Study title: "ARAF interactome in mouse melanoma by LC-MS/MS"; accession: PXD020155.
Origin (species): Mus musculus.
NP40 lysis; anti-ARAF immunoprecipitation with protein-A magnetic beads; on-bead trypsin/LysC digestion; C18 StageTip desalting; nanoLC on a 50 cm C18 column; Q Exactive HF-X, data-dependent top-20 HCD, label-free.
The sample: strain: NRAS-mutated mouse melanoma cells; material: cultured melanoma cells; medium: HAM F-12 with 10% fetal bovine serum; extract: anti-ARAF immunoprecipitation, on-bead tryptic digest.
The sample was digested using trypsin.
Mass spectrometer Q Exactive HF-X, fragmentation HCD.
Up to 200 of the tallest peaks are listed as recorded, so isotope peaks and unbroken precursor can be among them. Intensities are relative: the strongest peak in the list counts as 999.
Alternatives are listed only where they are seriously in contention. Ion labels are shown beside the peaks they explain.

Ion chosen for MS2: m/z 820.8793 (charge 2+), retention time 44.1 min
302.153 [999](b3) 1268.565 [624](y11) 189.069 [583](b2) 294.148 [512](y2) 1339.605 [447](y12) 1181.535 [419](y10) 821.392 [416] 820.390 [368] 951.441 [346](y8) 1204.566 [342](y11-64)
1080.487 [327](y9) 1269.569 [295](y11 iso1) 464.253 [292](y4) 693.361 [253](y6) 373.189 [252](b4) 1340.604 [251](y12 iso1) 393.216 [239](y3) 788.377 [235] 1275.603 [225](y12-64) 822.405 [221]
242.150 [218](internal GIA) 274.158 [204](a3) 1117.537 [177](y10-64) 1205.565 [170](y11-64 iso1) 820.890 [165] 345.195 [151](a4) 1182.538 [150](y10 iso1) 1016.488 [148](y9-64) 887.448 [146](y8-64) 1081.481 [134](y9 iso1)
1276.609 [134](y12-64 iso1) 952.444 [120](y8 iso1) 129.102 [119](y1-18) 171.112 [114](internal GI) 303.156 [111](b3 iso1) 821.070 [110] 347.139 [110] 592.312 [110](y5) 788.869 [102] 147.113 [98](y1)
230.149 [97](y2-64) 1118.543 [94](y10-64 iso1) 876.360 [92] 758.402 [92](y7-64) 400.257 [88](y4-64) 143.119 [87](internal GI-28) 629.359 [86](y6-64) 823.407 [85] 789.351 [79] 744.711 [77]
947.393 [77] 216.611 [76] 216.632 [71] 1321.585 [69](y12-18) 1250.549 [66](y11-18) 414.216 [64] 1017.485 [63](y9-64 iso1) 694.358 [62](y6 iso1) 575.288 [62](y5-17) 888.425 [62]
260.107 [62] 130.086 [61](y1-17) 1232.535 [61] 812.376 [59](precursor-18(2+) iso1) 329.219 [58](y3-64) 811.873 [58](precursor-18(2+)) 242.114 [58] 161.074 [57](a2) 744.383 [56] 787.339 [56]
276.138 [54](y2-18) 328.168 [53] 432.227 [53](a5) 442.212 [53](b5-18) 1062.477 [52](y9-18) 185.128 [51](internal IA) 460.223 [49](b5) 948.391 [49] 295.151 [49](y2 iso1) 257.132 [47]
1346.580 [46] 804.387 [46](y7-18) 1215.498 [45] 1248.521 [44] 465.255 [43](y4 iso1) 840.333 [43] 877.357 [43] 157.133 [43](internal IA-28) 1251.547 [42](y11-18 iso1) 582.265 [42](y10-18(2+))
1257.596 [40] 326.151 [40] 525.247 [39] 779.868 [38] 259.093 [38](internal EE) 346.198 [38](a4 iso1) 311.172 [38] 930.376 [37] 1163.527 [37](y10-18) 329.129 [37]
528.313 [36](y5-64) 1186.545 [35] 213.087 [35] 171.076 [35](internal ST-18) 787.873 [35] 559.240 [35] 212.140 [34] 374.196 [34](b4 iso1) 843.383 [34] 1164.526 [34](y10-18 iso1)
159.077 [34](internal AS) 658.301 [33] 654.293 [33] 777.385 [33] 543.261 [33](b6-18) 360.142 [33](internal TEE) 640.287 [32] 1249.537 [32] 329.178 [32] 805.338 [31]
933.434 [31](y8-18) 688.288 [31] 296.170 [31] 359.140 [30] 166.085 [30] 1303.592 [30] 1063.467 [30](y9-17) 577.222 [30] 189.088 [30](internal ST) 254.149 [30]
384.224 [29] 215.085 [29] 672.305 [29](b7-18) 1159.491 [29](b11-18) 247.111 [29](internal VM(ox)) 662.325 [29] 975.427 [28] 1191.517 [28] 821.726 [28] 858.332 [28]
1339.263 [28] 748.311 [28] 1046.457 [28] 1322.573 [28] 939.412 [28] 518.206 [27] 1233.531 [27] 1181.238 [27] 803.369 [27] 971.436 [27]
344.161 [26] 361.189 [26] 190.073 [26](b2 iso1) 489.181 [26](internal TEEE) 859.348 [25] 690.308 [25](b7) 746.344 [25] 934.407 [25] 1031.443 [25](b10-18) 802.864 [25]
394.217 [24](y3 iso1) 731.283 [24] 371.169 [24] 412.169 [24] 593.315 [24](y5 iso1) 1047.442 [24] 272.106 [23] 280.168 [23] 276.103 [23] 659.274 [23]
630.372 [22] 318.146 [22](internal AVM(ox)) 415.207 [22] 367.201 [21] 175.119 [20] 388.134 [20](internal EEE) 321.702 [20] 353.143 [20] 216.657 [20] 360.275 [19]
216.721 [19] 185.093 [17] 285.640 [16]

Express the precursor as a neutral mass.
Taking the proton mass 1.00728 off the m/z and then multiplying by 2 gives 1639.744 Da.

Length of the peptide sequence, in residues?
Residues: 15.

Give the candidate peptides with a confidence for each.
- MGIASTEEETQAVM(ox)K (confidence 99%)